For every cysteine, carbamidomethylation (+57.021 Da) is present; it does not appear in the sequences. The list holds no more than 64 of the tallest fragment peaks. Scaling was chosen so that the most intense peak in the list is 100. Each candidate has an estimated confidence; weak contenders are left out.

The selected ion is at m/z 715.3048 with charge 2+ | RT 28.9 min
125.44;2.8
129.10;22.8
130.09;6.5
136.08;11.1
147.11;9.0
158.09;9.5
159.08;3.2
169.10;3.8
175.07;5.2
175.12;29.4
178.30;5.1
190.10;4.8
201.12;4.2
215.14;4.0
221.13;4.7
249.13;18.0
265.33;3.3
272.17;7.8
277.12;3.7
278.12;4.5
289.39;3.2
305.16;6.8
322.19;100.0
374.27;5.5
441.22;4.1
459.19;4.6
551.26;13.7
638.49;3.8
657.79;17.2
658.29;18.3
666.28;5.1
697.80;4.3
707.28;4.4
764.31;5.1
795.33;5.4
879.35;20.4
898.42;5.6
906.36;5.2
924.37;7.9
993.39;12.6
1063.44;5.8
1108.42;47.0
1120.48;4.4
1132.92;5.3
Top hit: DSFREEDNDFR (99%)
Modified residues: none; Monoisotopic mass: 1428.5906 Da; Share of listed intensity explained: 66%; Bonds covered: 8 of 10; Neutral mass: 1428.595 Da; Order not shown by the fragments: S2-R4
Labelled peaks: y1-NH3 158.09, a2 175.07, y1 175.12, y2-NH3 305.16, y2 322.19, y4 551.26, y10++ 657.79, y10++ M+1 658.29, y5 666.28, b6 764.31, y6 795.33, b7 879.35, y7-H2O 906.36, y7 924.37, b8 993.39, y8-NH3 1063.44, b9 1108.42

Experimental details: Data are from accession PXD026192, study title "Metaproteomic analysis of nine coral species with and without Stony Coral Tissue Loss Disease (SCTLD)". The sample: organism: Meandrina meandrites; material: coral nubbin (tissue with skeleton). Digested with trypsin. The instrument in this experiment was Orbitrap Fusion Lumos.